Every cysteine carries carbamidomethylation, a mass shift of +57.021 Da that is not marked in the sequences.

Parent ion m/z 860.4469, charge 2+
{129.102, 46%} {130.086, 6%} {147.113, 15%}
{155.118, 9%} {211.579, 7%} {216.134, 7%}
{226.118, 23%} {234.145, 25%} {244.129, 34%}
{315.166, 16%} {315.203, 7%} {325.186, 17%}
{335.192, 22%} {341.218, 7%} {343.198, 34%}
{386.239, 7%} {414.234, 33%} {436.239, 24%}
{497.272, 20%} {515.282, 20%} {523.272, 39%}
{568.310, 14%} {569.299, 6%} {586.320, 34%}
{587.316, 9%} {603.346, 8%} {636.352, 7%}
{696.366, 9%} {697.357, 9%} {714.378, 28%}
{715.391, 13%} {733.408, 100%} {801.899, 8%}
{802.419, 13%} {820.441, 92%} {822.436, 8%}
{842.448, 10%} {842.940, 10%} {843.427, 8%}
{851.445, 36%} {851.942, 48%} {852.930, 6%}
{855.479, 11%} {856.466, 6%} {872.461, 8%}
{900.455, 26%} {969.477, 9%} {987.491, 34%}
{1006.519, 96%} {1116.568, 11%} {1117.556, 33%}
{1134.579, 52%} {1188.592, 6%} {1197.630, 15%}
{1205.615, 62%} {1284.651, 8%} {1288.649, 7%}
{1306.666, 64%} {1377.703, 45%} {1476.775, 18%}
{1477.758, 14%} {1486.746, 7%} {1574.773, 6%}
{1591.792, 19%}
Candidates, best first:
#1 KDVATAQWSPLSTTSK	almost certain, 99%
Formula: C75H122N20O26
Error: -2.7 ppm
Share of listed intensity explained: 89%
Cleavages seen: 15 of 15
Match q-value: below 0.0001
Source protein: Titin (Ttn, A2ASS6)
Observed mass: 1718.879 Da
Identified fragments:
{129.102, 46%} [y1-H2O] {130.086, 6%} [y1-NH3] {147.113, 15%} [y1]
{155.118, 9%} [?] {211.579, 7%} [?] {216.134, 7%} [a2]
{226.118, 23%} [b2-H2O] {234.145, 25%} [y2] {244.129, 34%} [b2]
{315.166, 16%} [?] {315.203, 7%} [a3] {325.186, 17%} [b3-H2O]
{335.192, 22%} [y3] {341.218, 7%} [?] {343.198, 34%} [b3]
{386.239, 7%} [a4] {414.234, 33%} [b4] {436.239, 24%} [y4]
{497.272, 20%} [b5-H2O] {515.282, 20%} [b5] {523.272, 39%} [y5]
{568.310, 14%} [b6-H2O] {569.299, 6%} [?] {586.320, 34%} [b6]
{587.316, 9%} [?] {603.346, 8%} [?] {636.352, 7%} [y6]
{696.366, 9%} [b7-H2O] {697.357, 9%} [b7-NH3] {714.378, 28%} [b7]
{715.391, 13%} [y7-H2O] {733.408, 100%} [y7] {801.899, 8%} [?]
{802.419, 13%} [?] {820.441, 92%} [y8] {822.436, 8%} [?]
{842.448, 10%} [?] {842.940, 10%} [?] {843.427, 8%} [?]
{851.445, 36%} [p-H2O²⁺] {851.942, 48%} [p-NH3²⁺] {852.930, 6%} [?]
{855.479, 11%} [?] {856.466, 6%} [?] {872.461, 8%} [a8]
{900.455, 26%} [b8] {969.477, 9%} [b9-H2O] {987.491, 34%} [b9]
{1006.519, 96%} [y9] {1116.568, 11%} [y10-H2O] {1117.556, 33%} [y10-NH3]
{1134.579, 52%} [y10] {1188.592, 6%} [y11-NH3] {1197.630, 15%} [b11]
{1205.615, 62%} [y11] {1284.651, 8%} [b12] {1288.649, 7%} [y12-H2O]
{1306.666, 64%} [y12] {1377.703, 45%} [y13] {1476.775, 18%} [y14]
{1477.758, 14%} [?] {1486.746, 7%} [b14] {1574.773, 6%} [y15-NH3]
{1591.792, 19%} [y15]

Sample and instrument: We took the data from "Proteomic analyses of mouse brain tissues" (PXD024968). Taxonomy: Mus musculus. The proteins had been digested by trypsin. Instrument: Q Exactive HF (fragmentation by HCD).